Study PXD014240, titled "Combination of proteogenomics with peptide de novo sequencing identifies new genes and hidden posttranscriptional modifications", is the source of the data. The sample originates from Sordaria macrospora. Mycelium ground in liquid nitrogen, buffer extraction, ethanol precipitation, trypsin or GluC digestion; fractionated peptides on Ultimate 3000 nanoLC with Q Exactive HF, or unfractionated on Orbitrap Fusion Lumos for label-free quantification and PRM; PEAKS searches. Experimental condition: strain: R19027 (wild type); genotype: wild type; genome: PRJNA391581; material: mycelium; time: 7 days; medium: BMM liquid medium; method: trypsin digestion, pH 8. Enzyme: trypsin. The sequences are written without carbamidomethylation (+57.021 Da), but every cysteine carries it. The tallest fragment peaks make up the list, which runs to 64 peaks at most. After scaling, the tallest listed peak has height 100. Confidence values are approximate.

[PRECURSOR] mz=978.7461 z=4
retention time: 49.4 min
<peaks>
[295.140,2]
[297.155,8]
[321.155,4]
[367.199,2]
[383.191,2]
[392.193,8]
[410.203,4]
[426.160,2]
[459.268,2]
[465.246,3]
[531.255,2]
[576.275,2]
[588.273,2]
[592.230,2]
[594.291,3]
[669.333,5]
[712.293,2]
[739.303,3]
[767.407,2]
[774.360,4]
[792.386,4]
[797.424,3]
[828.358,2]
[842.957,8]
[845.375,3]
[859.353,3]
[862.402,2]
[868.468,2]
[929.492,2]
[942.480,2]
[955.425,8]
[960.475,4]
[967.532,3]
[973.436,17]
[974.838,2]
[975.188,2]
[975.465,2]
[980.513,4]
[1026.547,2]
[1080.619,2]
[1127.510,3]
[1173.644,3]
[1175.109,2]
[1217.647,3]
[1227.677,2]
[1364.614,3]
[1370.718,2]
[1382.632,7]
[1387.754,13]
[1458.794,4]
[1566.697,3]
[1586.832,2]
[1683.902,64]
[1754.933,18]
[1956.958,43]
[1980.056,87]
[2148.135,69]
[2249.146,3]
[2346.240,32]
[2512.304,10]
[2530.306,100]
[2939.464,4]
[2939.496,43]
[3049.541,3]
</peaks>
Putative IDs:
#1 QGEAGPSFAQPGPSAPSPTPAPQAPQAPPAQARPQAPQAR	fairly high, 90%
Calculated mass: 3910.9463 Da
Error: +2.3 ppm
Share of listed intensity explained: 80%
Protein: DNA damage-inducible protein 1 (SMACR_01698, A0A8S8ZYK0)
Residues: 365-404
Protein's organism: Sordaria macrospora
Precursor neutral mass: 3910.955 Da
Order taken from the database: Q1-A9, P11-G12, P13-A15, P16-S17, P20-A21, P22-Q23, P28-R33, P34-R40
Fragment matches: 2530.306 y25 | 1980.056 y19 | 2148.135 y21 | 1683.902 y16 | 2939.496 y30 | 2346.240 y23 | 1754.933 y17 | 973.436 b10 | 1387.754 y13 | 2512.304 y25-18 | 297.155 internal-AQP | 955.425 b10-18 | 1382.632 b15 | 410.203 internal-PGPSA | 1458.794 y14 | 980.513 y30^3 | 845.375 b9 | 1127.510 b12 | 1173.644 y23^2 | 2249.146 y22 | 3049.541 y31-18 | 1566.697 b17 | 465.246 internal-PAPQA | 1364.614 b15-18 | 383.191 internal-PSPT | 531.255 internal-PSFAQ | 828.358 b9-17 | 367.199 internal-PTPA | 426.160 b5-17 | 767.407 y7 | 1370.718 y13-17 | 1586.832 y15